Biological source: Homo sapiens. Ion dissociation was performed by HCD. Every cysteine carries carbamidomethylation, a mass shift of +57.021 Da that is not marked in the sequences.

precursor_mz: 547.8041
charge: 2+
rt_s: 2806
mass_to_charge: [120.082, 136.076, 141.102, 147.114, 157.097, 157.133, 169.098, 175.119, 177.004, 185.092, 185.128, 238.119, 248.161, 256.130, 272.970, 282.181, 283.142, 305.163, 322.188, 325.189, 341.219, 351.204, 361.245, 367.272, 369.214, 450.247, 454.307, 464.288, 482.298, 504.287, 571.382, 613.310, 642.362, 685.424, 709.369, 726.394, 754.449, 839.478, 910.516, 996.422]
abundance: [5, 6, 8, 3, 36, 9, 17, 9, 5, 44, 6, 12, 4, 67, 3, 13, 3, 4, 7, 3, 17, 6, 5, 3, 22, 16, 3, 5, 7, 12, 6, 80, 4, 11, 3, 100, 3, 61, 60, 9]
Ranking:
1. SPALLYQFR	99%
Chemical formula: C52H79N13O13; Precursor mass error: +1.5 ppm; Explained intensity: 91%; Cleavages seen: 8 of 8; From protein: Actin-related protein 8 (ACTR8, Q9H981); Protein positions: 372-380; Protein's organism: Homo sapiens; Observed mass: 1093.594 Da; Order not shown by the fragments: none
Labelled peaks:
120.082,imm. F
136.076,imm. Y
141.102,internal PA-CO
157.097,a2
157.133,internal AL-CO
169.098,internal PA
175.119,y1
185.092,b2
185.128,internal AL
238.119,b3-H2O
256.130,b3
282.181,internal PAL
305.163,y2-NH3
322.188,y2
341.219,a4
351.204,b4-H2O
369.214,b4
450.247,y3
464.288,b5-H2O
482.298,b5
504.287,y8²⁺
613.310,y4
709.369,y5-NH3
726.394,y5
839.478,y6
910.516,y7